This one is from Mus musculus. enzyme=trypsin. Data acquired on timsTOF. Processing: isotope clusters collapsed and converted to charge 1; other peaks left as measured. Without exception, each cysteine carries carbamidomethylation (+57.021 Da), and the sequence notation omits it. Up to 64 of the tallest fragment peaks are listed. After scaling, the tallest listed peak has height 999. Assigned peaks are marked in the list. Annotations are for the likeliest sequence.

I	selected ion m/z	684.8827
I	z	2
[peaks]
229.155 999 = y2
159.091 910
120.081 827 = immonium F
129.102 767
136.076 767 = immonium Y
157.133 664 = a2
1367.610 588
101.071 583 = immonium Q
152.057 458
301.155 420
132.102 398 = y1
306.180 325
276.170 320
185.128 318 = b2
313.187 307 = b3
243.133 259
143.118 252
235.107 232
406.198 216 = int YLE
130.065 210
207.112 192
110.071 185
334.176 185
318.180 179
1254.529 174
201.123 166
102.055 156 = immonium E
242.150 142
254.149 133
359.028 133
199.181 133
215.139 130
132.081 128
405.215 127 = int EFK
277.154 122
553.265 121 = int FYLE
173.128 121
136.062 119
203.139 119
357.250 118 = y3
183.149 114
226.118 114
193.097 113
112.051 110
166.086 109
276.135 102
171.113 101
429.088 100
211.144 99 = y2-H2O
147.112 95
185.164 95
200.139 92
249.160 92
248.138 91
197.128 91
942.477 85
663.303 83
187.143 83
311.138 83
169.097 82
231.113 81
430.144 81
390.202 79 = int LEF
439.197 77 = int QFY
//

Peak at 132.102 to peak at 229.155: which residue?
Subtraction gives 97.053, which matches the residue mass of proline (P) (97.053).

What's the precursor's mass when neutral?
Taking the proton mass 1.00728 off the m/z and then multiplying by 2 gives 1367.751 Da.

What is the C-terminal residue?
It is leucine or isoleucine (L/I).

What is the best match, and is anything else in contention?
- AIQFYLEFKPL | 98%

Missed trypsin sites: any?
None present.

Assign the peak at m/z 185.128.
m/z 185.128 = b2; the first 2 residues (AI), charge 1+.

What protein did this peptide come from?
Clathrin heavy chain 1 (Cltc, Q68FD5), residues 1407 to 1417 (not unique: other genes encoding it, 1).

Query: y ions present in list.
y1, y2 and y3.